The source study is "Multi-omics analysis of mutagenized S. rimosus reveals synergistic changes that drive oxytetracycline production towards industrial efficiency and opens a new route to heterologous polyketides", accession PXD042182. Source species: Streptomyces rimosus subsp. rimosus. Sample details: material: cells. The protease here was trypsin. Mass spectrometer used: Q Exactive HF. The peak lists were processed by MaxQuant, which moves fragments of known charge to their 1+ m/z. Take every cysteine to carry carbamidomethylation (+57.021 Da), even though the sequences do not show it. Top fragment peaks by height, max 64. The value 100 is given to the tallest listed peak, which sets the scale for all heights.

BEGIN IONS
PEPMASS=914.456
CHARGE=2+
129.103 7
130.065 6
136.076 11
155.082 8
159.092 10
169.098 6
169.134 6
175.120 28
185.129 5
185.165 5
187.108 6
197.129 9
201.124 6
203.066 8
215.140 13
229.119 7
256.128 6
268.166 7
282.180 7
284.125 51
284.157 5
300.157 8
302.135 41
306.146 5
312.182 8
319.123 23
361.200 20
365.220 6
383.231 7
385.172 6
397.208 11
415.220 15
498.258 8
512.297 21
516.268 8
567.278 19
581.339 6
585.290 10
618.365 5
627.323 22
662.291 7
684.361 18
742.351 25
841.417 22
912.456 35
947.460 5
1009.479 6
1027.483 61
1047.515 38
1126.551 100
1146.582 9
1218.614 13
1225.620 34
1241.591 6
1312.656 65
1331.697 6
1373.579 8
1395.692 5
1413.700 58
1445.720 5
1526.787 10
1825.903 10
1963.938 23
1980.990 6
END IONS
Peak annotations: 175.120: y1 | 312.182: y2 | 512.297: y4 | 627.323: y5 | 742.351: y6 | 841.417: y7 | 912.456: y8 | 1027.483: y9 | 1126.551: y10 | 1225.620: y11 | 1312.656: y12 | 1413.700: y13 | 1526.787: y14 | 203.066: b2 | 302.135: b3 | 415.220: b4 | 516.268: b5 | 1009.479: y9-H2O | 1395.692: y13-H2O | 284.125: b3-H2O | 397.208: b4-H2O | 498.258: b5-H2O | 585.290: b6-H2O | 684.361: b7-H2O | 169.098: internal-SV-H2O | 187.108: internal-SV | 197.129: internal-LT-H2O | 201.124: internal-TV | 215.140: internal-LT
Hits:
  DSVLTSVVDAVDDTVHR, probability 99%
Modified residues: none; Formula: C76H126N22O30; Share of listed intensity explained: 68%; Bond coverage: 14 of 16; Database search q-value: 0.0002; Protein match: SPFH domain / Band 7 family protein (SRIMR7_26010, A0ABY3Z5P4); Taxon: Streptomyces rimosus; Measured neutral mass: 1826.897 Da